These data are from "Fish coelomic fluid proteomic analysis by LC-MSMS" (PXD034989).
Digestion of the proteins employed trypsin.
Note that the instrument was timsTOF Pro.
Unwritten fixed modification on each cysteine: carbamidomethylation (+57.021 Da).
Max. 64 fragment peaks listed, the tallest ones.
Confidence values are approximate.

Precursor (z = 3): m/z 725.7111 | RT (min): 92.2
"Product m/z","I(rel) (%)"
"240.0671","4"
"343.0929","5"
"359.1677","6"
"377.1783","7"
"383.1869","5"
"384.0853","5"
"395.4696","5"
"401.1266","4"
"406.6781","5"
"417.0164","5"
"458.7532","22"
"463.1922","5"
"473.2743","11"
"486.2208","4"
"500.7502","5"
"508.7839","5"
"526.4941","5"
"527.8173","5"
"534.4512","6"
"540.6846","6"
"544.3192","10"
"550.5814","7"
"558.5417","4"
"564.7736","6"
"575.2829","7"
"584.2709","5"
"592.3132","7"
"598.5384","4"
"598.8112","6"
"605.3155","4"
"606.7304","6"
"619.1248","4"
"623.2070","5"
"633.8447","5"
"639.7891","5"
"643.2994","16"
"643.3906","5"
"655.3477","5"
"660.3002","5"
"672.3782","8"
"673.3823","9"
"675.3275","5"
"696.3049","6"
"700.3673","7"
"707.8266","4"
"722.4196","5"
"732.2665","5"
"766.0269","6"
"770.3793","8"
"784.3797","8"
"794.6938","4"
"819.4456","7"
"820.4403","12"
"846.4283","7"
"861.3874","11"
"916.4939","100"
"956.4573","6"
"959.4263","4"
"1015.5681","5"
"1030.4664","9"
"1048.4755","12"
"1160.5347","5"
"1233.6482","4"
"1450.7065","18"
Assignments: 916.4939 is y8, 458.7532 is y8^2, 861.3874 is b9, 473.2743 is y4, 544.3192 is y5, 672.3782 is y6, 819.4456 is y7, 377.1783 is b4, 359.1677 is b4-18, 655.3477 is y6-17, 1160.5347 is b11, 1015.5681 is y9
Best hit: FASAPAVGCWLVPFQAVAQR (90%)
Elemental formula: C101H151N27O25S
Matched intensity: 38%
Observed mass: 2174.111 Da
Order not fixed by the main ion series: F1-A4, P5-C9, W10-L11, V17-R20